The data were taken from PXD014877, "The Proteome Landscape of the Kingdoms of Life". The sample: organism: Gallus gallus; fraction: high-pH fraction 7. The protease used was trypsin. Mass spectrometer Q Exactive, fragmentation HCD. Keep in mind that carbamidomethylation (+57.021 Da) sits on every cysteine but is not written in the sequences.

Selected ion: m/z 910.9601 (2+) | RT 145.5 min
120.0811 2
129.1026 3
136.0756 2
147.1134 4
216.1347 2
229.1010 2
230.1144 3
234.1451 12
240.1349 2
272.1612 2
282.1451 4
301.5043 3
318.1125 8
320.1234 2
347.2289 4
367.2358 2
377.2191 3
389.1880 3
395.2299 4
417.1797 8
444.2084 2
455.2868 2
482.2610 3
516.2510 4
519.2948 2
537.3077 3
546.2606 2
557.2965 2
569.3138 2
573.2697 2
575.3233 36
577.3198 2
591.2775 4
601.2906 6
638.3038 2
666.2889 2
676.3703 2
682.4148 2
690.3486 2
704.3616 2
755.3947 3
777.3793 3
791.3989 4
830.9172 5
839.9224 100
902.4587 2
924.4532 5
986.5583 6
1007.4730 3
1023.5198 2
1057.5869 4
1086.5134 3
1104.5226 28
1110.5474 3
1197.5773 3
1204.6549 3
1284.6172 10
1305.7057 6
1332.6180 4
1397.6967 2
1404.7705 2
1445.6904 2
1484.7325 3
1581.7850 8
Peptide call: AAPPSISSSVFSDPMISK
Match probability: 0.99
Elemental formula: C80H129N19O27S
Precursor error: +1.7 ppm
Cleavages seen: 15 of 17
Organism: Gallus gallus
Measured neutral mass: 1819.906 Da
Order taken from the database: P14-M15
Fragment assignments: 120.0811 is immonium F, 129.1026 is y1-H2O, 147.1134 is y1, 216.1347 is y2-H2O, 229.1010 is PM internal, 234.1451 is y2, 240.1349 is b3, 282.1451 is PPS internal, 347.2289 is y3, 395.2299 is PPSI internal, 482.2610 is PPSIS internal, 519.2948 is b6-H2O, 537.3077 is b6, 575.3233 is y5, 690.3486 is y6, 777.3793 is y7, 791.3989 is y15(2+), 830.9172 is y16-H2O(2+), 839.9224 is y16(2+), 924.4532 is y8, 1023.5198 is y9, 1110.5474 is y10, 1197.5773 is y11, 1284.6172 is y12, 1397.6967 is y13, 1484.7325 is y14, 1581.7850 is y15